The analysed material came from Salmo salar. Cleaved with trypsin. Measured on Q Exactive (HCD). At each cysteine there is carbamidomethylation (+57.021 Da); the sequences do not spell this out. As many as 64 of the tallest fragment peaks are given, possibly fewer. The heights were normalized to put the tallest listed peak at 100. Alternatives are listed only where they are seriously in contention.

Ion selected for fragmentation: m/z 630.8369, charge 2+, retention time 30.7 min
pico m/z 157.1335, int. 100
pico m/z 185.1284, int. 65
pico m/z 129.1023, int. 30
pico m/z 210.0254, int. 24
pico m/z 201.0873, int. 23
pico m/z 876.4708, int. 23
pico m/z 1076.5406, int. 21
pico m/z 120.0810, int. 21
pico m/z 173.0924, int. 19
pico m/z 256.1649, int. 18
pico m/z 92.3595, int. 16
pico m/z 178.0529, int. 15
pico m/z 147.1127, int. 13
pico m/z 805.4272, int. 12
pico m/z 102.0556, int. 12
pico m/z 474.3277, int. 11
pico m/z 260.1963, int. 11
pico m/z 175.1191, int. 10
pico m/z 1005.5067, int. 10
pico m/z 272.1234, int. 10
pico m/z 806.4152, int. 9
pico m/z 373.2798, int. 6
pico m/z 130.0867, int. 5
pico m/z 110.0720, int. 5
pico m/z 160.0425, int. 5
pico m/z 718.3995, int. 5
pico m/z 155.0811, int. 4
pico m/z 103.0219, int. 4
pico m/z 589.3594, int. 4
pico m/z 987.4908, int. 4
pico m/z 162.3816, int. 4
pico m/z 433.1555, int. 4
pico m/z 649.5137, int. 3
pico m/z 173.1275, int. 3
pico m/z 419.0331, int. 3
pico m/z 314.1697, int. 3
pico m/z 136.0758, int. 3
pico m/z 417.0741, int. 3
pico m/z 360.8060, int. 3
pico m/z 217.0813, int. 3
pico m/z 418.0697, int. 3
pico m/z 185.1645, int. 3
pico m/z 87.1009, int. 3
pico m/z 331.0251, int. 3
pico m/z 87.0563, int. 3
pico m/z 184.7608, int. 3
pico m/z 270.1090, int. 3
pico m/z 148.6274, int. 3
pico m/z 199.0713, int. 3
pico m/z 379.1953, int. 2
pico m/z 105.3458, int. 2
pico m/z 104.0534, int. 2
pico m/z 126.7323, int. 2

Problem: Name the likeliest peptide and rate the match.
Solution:
- ALAEASEDTILK | 98%

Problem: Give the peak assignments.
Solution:
y1 147.1127
y2 260.1963
y3 373.2798
y4 474.3277
y5 589.3594
y6 718.3995
y7 805.4272
y8 876.4708
y9 1005.5067
y10 1076.5406
b2 185.1284
b3 256.1649
y1-18 129.1023
y1-17 130.0867
y9-18 987.4908
a2 157.1335
internal AE-28 173.0924
internal SE-18 199.0713
internal AE 201.0873
internal SE 217.0813
internal AEA 272.1234
internal LAE 314.1697
internal SEDT 433.1555
Imm-E 102.0556